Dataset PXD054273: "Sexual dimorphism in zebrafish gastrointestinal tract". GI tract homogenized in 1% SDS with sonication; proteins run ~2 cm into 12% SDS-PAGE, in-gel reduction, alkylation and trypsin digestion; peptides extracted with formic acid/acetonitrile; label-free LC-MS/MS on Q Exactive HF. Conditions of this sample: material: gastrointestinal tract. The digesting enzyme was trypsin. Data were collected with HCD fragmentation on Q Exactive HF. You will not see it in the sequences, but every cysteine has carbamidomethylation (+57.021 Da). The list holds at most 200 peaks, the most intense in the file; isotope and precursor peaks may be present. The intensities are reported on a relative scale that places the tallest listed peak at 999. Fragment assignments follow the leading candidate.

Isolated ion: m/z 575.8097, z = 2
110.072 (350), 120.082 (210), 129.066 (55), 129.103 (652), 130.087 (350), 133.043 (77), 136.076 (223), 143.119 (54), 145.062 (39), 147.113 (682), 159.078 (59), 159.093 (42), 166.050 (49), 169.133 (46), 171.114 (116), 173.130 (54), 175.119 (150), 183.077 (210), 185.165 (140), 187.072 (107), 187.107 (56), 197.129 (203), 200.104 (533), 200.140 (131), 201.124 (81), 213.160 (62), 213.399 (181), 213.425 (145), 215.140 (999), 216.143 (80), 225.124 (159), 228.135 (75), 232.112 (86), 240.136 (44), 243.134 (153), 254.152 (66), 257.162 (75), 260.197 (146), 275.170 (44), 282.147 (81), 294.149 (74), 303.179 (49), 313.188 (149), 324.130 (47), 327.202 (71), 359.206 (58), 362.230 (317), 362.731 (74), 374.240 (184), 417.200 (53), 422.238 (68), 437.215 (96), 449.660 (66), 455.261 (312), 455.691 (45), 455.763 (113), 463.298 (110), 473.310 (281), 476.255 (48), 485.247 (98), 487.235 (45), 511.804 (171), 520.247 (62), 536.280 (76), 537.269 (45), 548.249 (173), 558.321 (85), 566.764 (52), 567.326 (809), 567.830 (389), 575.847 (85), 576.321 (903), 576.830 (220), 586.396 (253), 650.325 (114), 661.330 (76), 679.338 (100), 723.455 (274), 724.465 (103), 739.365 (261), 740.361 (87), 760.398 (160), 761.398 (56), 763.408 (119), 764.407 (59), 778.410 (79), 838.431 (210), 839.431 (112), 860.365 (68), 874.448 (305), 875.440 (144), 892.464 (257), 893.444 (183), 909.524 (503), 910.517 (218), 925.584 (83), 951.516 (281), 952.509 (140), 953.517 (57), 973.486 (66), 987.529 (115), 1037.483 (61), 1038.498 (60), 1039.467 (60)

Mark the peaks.
147.11: y1 | 275.17: y2 | 422.24: y3 | 537.27: y4 | 739.37: y6 | 838.43: y7 | 951.52: y8 | 476.26: y8^2 | 200.10: b2 | 313.19: b3 | 129.10: y1-H2O | 130.09: y1-NH3 | 257.16: y2-H2O | 520.25: y4-NH3 | 183.08: b2-NH3 | 417.20: internal-VTTD | 120.08: Imm-F | 839.43: y7 M+1

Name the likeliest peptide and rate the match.
- AQLVTTDFQK, probability 99%

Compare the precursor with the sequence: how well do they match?
+1.6 ppm, based on a calculated m/z of 575.8088.

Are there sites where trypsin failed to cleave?
No site was missed.

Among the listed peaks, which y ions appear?
y1, y2, y3, y4, y6, y7 and y8.